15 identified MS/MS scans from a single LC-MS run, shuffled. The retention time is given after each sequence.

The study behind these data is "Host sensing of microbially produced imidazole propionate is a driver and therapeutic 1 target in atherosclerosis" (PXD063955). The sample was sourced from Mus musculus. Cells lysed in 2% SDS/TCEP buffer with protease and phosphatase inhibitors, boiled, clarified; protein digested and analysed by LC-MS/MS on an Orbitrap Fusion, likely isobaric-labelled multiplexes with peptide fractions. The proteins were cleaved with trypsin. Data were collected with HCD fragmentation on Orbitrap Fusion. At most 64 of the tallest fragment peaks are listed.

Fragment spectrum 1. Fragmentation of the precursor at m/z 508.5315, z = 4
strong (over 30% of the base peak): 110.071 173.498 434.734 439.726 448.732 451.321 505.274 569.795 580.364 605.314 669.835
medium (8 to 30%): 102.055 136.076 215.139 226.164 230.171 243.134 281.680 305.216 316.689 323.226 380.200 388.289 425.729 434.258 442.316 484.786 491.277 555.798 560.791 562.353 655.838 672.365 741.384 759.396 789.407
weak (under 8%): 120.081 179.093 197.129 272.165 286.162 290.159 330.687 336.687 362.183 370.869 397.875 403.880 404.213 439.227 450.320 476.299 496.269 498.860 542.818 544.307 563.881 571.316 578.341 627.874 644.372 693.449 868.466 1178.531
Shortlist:
- (tmtpro)-EHTSHLEAELEK(tmtpro) (confident, 99%)
Fragment assignments: {"451.321": "y1 +K(tmtpro)", "226.164": "y1 2+", "580.364": "y2 +E", "693.449": "y3 +L", "434.258": "b1 +(tmtpro)-E", "571.316": "b2 +H", "286.162": "b2 2+", "672.365": "b3 +T", "336.687": "b3 2+", "759.396": "b4 +S", "380.200": "b4 2+", "448.732": "b5 2+ +H", "505.274": "b6 2+ +L", "569.795": "b7 2+ +E", "605.314": "b8 2+ +A", "403.880": "b8 3+", "669.835": "b9 2+ +E", "562.353": "y2-H2O", "281.680": "y2-H2O 2+", "741.384": "b4-H2O", "439.726": "b5-H2O 2+", "496.269": "b6-H2O 2+", "560.791": "b7-H2O 2+", "644.372": "a3", "215.139": "LE-CO internal", "243.134": "LE internal", "439.227": "TSHL internal", "102.055": "imm. E", "110.071": "imm. H", "305.216": "intact tag", "404.213": "b8 3+ 13C"}
Retention time: 80.4 min

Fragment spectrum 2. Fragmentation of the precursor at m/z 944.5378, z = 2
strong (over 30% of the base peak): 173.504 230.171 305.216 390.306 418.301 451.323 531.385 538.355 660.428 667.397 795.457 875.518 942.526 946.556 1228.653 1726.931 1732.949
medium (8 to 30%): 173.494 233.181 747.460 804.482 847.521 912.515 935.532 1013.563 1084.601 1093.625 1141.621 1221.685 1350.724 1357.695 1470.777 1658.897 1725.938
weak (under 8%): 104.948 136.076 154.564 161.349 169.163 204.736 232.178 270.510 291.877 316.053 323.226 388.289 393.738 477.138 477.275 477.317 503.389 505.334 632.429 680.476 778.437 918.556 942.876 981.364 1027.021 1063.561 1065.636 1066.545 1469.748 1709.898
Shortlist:
- (tmtpro)-LLSAWMTGWSK(tmtpro) (confident, 98%)
Fragment assignments: {"451.323": "y1 +K(tmtpro)", "538.355": "y2 +S", "1357.695": "y9", "1470.777": "y10 +L", "418.301": "b1 +(tmtpro)-L", "531.385": "b2 +L", "1350.724": "b9", "390.306": "a1", "503.389": "a2", "935.532": "precursor-H2O 2+", "305.216": "intact tag"}
Retention time: 175.4 min

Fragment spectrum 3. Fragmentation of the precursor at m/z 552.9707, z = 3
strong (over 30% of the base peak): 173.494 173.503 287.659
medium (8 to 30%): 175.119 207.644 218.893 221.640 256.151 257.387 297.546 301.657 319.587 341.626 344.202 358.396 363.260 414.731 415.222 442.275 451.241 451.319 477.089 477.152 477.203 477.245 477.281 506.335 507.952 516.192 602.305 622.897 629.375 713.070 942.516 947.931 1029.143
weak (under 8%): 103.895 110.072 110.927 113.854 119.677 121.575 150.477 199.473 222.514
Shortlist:
- (tmtpro)-HC(cam)INAQGQVAVR (confident, 99%)
Fragment assignments: {"175.119": "y1 +R", "629.375": "y6", "942.516": "y9 +NAQ", "442.275": "b1 +(tmtpro)-H", "221.640": "b1 2+", "602.305": "b2 +C(cam)", "301.657": "b2 2+", "415.222": "b4 2+ +IN", "110.072": "imm. H"}
Retention time: 40.0 min

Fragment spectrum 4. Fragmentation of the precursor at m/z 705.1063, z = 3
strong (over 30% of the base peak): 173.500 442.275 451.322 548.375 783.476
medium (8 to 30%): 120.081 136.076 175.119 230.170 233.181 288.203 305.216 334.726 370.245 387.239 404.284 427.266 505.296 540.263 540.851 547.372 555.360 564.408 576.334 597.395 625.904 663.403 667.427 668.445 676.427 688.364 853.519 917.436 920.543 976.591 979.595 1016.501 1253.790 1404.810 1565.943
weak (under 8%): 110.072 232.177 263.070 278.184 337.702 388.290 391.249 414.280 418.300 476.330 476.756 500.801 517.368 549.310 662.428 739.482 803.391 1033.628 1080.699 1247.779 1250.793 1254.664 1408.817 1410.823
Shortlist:
- (tmtpro)-K(tmtpro)LTELGTVDPK(tmtpro) (confident, 99%)
Fragment assignments: {"451.322": "y1 +K(tmtpro)", "548.375": "y2 +P", "663.403": "y3 +D", "920.543": "y6 +GTV", "1033.628": "y7 +L", "476.330": "b3 2+ +(tmtpro)-K(tmtpro)LT", "1080.699": "b4 +E", "540.851": "b4 2+", "597.395": "b5 2+ +L", "1250.793": "b6 +G", "625.904": "b6 2+", "676.427": "b7 2+ +T", "1565.943": "b9 +VD", "783.476": "b9 2+", "667.427": "b7-H2O 2+", "305.216": "intact tag"}
Retention time: 149.5 min

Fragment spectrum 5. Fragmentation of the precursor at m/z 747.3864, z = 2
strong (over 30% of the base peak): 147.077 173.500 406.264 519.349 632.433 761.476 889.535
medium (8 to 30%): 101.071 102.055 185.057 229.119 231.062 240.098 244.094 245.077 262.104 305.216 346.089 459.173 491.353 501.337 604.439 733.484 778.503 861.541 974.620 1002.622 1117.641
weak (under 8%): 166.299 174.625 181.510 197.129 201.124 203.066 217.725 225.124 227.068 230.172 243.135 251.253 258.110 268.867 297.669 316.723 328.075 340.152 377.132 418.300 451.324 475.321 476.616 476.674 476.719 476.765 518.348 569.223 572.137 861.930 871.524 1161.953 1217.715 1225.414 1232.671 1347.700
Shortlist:
- (tmtpro)-TLLEQLDDDQ (confident, 99%)
Fragment assignments: {"147.077": "y1 +Q", "262.104": "y2 +D", "377.132": "y3 +D", "406.264": "b1 +(tmtpro)-T", "519.349": "b2 +L", "632.433": "b3 +L", "761.476": "b4 +E", "889.535": "b5 +Q", "1002.622": "b6 +L", "1117.641": "b7 +D", "1232.671": "b8 +D", "1347.700": "b9 +D", "244.094": "y2-H2O", "245.077": "y2-NH3", "501.337": "b2-H2O", "871.524": "b5-H2O", "491.353": "a2", "604.439": "a3", "733.484": "a4", "861.541": "a5", "974.620": "a6", "201.124": "LD-CO internal", "203.066": "DD-CO internal", "225.124": "LE-H2O internal", "229.119": "LD internal", "231.062": "DD internal", "240.098": "EQ-H2O internal", "243.135": "LE internal", "258.110": "EQ internal", "346.089": "DDD internal", "459.173": "LDDD internal", "101.071": "imm. Q", "102.055": "imm. E", "305.216": "intact tag"}
Retention time: 230.0 min

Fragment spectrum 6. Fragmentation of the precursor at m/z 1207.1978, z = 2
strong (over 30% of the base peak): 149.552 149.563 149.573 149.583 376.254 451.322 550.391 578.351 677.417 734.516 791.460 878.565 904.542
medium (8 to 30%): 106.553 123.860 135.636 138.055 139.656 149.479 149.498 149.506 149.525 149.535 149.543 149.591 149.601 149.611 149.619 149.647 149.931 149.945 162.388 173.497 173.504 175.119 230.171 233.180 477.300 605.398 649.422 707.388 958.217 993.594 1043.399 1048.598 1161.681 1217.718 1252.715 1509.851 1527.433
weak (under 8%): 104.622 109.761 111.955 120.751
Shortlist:
- (tmtpro)-ATTVNIGSISTADGSALVK(tmtpro) (confident, 99%)
Fragment assignments: {"451.322": "y1 +K(tmtpro)", "550.391": "y2 +V", "734.516": "y4 +AL", "878.565": "y6 +GS", "993.594": "y7 +D", "1252.715": "y10 +STA", "1509.851": "y13 +GSI", "376.254": "b1 +(tmtpro)-A", "477.300": "b2 +T", "578.351": "b3 +T", "677.417": "b4 +V", "791.460": "b5 +N", "904.542": "b6 +I", "1048.598": "b8 +GS", "1161.681": "b9 +I", "649.422": "a4"}
Retention time: 213.2 min

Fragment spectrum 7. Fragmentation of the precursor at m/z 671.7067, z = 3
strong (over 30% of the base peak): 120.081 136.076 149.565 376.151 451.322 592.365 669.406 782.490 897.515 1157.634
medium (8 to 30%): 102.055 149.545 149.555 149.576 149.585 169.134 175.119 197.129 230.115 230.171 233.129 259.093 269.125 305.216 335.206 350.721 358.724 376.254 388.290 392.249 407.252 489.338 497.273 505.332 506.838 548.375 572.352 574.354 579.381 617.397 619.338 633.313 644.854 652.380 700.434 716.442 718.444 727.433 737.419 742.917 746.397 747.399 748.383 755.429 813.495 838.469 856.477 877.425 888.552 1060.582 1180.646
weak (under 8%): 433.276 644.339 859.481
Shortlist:
- (tmtpro)-SISYTPYDLPGNLLR (confident, 99%)
Fragment assignments: {"175.119": "y1 +R", "572.352": "y5", "669.406": "y6 +P", "335.206": "y6 2+", "782.490": "y7 +L", "897.515": "y8 +D", "1060.582": "y9 +Y", "1157.634": "y10 +P", "392.249": "b1 +(tmtpro)-S", "505.332": "b2 +I", "592.365": "b3 +S", "755.429": "b4 +Y", "856.477": "b5 +T", "652.380": "y6-NH3", "574.354": "b3-H2O", "737.419": "b4-H2O", "838.469": "b5-H2O", "727.433": "a4", "269.125": "PGN internal", "376.151": "PYD internal", "136.076": "imm. Y", "305.216": "intact tag"}
Retention time: 265.2 min

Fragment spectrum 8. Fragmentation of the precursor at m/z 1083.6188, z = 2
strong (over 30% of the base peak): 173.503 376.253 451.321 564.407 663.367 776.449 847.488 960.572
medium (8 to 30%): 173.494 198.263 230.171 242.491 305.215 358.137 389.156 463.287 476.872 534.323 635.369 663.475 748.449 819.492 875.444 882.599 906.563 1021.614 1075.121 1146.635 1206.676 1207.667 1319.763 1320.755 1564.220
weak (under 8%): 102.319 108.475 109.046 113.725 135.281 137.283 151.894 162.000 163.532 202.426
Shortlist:
- (tmtpro)-ASAELALGENNEVLK(tmtpro) (confident, 99%)
Fragment assignments: {"451.321": "y1 +K(tmtpro)", "564.407": "y2 +L", "663.475": "y3 +V", "906.563": "y5 +NE", "1206.676": "y8 +GEN", "1319.763": "y9 +L", "376.253": "b1 +(tmtpro)-A", "463.287": "b2 +S", "534.323": "b3 +A", "663.367": "b4 +E", "776.449": "b5 +L", "847.488": "b6 +A", "960.572": "b7 +L", "1146.635": "b9 +GE", "635.369": "a4", "819.492": "a6", "358.137": "ENN internal", "305.215": "intact tag", "1320.755": "y9 13C"}
Retention time: 181.4 min

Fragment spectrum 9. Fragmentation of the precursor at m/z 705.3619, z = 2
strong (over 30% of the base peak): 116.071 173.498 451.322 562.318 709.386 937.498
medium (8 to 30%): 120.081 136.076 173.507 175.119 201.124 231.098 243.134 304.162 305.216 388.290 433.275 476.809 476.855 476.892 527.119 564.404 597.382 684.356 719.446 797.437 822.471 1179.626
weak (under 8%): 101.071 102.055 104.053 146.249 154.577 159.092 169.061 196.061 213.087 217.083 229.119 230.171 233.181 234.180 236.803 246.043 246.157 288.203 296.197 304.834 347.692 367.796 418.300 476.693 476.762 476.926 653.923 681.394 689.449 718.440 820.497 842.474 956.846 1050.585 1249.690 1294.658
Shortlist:
- (tmtpro)-QEFLDIEDP (confident, 99%)
Fragment assignments: {"116.071": "y1 +P", "231.098": "y2 +D", "433.275": "b1 +(tmtpro)-Q", "562.318": "b2 +E", "709.386": "b3 +F", "822.471": "b4 +L", "937.498": "b5 +D", "1050.585": "b6 +I", "1179.626": "b7 +E", "1294.658": "b8 +D", "213.087": "y2-H2O", "681.394": "a3", "101.071": "imm. Q", "102.055": "imm. E", "120.081": "imm. F", "305.216": "intact tag"}
Retention time: 236.3 min

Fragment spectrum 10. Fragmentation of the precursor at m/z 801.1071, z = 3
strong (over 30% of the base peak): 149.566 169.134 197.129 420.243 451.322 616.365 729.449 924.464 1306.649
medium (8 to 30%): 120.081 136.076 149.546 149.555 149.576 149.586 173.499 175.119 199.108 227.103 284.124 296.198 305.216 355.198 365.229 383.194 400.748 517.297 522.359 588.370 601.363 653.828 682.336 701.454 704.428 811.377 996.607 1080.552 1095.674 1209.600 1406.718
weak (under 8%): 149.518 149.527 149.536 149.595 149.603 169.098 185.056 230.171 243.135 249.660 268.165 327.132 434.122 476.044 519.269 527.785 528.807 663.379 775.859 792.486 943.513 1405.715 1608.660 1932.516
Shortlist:
- (tmtpro)-DPVLAPVVPEGVLEYC(cam)LAR (confident, 99%)
Fragment assignments: {"175.119": "y1 +R", "519.269": "y4 +C(cam)LA", "682.336": "y5 +Y", "811.377": "y6 +E", "924.464": "y7 +L", "1080.552": "y9 +GV", "1209.600": "y10 +E", "1306.649": "y11 +P", "653.828": "y11 2+", "1405.715": "y12 +V", "420.243": "b1 +(tmtpro)-D", "517.297": "b2 +P", "616.365": "b3 +V", "729.449": "b4 +L", "996.607": "b7 +APV", "1095.674": "b8 +V", "588.370": "a3", "701.454": "a4", "169.098": "AP internal", "169.134": "PV-CO internal", "197.129": "PV internal", "199.108": "PE-CO internal", "227.103": "PE internal", "243.135": "LE internal", "268.165": "APV internal", "284.124": "PEG internal", "296.198": "PVV internal", "383.194": "VPEG internal", "136.076": "imm. Y", "305.216": "intact tag"}
Retention time: 310.1 min

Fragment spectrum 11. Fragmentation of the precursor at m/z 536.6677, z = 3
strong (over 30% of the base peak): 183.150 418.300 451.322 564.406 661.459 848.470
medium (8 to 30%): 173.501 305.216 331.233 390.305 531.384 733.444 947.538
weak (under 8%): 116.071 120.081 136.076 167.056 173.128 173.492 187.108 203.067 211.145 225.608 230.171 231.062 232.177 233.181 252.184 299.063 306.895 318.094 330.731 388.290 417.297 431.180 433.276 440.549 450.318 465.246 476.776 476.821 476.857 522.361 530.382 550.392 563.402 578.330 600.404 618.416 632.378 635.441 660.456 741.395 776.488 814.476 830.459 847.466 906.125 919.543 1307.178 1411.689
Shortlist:
- (tmtpro)-ILSDDVPIK(tmtpro) (confident, 99%)
Fragment assignments: {"451.322": "y1 +K(tmtpro)", "564.406": "y2 +I", "661.459": "y3 +P", "331.233": "y3 2+", "418.300": "b1 +(tmtpro)-I", "531.384": "b2 +L", "618.416": "b3 +S", "733.444": "b4 +D", "848.470": "b5 +D", "947.538": "b6 +V", "600.404": "b3-H2O", "830.459": "b5-H2O", "390.305": "a1", "919.543": "a6", "183.150": "PI-CO internal", "203.067": "SD internal", "211.145": "PI internal", "231.062": "DD internal", "318.094": "SDD internal", "431.180": "LSDD internal", "305.216": "intact tag"}
Retention time: 200.4 min

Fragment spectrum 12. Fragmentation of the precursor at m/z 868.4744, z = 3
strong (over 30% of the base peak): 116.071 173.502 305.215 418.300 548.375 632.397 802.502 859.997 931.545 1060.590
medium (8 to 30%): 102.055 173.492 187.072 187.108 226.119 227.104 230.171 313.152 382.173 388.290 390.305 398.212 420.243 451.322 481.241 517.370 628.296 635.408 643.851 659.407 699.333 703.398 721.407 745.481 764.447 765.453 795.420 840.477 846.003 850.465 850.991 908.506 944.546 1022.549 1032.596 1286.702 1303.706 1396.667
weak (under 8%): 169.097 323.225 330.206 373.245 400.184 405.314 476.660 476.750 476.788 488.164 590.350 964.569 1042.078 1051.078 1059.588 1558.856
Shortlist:
- (tmtpro)-IVDLGEEPEK(tmtpro)PAGSSVEAAP (confident, 99%)
Fragment assignments: {"116.071": "y1 +P", "187.108": "y2 +A", "418.300": "b1 +(tmtpro)-I", "517.370": "b2 +V", "632.397": "b3 +D", "745.481": "b4 +L", "802.502": "b5 +G", "931.545": "b6 +E", "1060.590": "b7 +E", "859.997": "b10 2+ +PEK(tmtpro)", "1059.588": "b15 2+", "169.097": "y2-H2O", "699.333": "y8-H2O", "850.991": "b10-H2O 2+", "1051.078": "b15-NH3 2+", "390.305": "a1", "1032.596": "a7", "187.072": "GE internal", "226.119": "PAG internal", "227.104": "EP internal", "313.152": "PAGS internal", "400.184": "PAGSS internal", "659.407": "PEK(tmtpro) internal", "102.055": "imm. E", "305.215": "intact tag"}
Retention time: 201.7 min

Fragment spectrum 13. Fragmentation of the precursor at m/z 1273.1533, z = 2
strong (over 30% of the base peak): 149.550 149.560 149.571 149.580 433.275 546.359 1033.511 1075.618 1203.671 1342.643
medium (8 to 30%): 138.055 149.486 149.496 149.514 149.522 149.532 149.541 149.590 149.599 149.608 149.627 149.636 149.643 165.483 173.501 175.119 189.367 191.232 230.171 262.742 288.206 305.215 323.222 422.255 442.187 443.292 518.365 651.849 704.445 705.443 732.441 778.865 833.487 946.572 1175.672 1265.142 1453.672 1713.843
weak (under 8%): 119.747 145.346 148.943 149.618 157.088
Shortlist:
- (tmtpro)-QIWTLEQPPDEAGSAAVC(cam)LR (confident, 99%)
Fragment assignments: {"175.119": "y1 +R", "288.206": "y2 +L", "1033.511": "y10", "1342.643": "y13 +PPD", "433.275": "b1 +(tmtpro)-Q", "546.359": "b2 +I", "732.441": "b3 +W", "833.487": "b4 +T", "946.572": "b5 +L", "1075.618": "b6 +E", "1203.671": "b7 +Q", "1453.672": "y14-NH3", "518.365": "a2", "704.445": "a3", "1175.672": "a7", "305.215": "intact tag"}
Retention time: 237.4 min

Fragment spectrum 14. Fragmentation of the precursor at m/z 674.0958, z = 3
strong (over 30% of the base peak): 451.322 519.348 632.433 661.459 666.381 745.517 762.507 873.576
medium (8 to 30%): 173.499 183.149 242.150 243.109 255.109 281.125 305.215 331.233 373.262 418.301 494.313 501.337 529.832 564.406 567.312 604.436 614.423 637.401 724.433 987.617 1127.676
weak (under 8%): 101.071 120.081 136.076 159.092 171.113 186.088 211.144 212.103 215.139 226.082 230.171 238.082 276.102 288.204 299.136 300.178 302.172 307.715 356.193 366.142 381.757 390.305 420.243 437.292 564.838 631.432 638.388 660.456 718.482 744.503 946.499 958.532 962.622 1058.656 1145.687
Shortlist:
- (tmtpro)-ITILQNASITPIK(tmtpro) (confident, 99%)
Fragment assignments: {"451.322": "y1 +K(tmtpro)", "564.406": "y2 +I", "661.459": "y3 +P", "331.233": "y3 2+", "762.507": "y4 +T", "381.757": "y4 2+", "962.622": "y6 +SI", "638.388": "y9 2+ +QNA", "418.301": "b1 +(tmtpro)-I", "519.348": "b2 +T", "632.433": "b3 +I", "745.517": "b4 +L", "873.576": "b5 +Q", "987.617": "b6 +N", "1058.656": "b7 +A", "1145.687": "b8 +S", "744.503": "y4-H2O", "501.337": "b2-H2O", "614.423": "b3-H2O", "1127.676": "b8-H2O", "390.305": "a1", "604.436": "a3", "183.149": "PI-CO internal", "186.088": "NA internal", "211.144": "PI internal", "215.139": "TI internal", "242.150": "LQ internal", "243.109": "QN internal", "302.172": "SIT internal", "356.193": "LQN internal", "101.071": "imm. Q", "305.215": "intact tag"}
Retention time: 267.9 min

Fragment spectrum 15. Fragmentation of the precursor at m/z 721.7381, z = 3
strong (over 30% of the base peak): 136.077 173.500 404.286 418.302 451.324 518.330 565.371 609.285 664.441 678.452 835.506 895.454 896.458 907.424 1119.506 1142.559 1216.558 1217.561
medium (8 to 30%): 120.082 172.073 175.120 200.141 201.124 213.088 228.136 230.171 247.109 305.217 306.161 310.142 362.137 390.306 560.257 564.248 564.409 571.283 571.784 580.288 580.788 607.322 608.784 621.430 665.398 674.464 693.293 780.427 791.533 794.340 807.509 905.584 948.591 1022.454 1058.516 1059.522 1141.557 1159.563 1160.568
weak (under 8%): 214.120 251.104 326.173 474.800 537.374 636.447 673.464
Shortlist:
- (tmtpro)-VNFDDYTVNLGGLK(tmtpro) (confident, 99%)
Fragment assignments: {"451.324": "y1 +K(tmtpro)", "564.409": "y2 +L", "621.430": "y3 +G", "678.452": "y4 +G", "791.533": "y5 +L", "905.584": "y6 +N", "404.286": "b1 +(tmtpro)-V", "518.330": "b2 +N", "665.398": "b3 +F", "780.427": "b4 +D", "895.454": "b5 +D", "1058.516": "b6 +Y", "1159.563": "b7 +T", "1141.557": "b7-H2O", "228.136": "LGG internal", "120.082": "imm. F", "136.077": "imm. Y", "305.217": "intact tag", "896.458": "b5 13C"}
Likely also present: (tmtpro)-LFVGNLPPDITEEEMR/3 at m/z 722.05, with y1 175.120, y2 306.161, y4 564.248, b2 565.371, b3 664.441, y5 693.293, y6 794.340, b5 835.506, y7 907.424, b6 948.591, y8 1022.454, y9 1119.506, y10 1216.558
Retention time: 275.8 min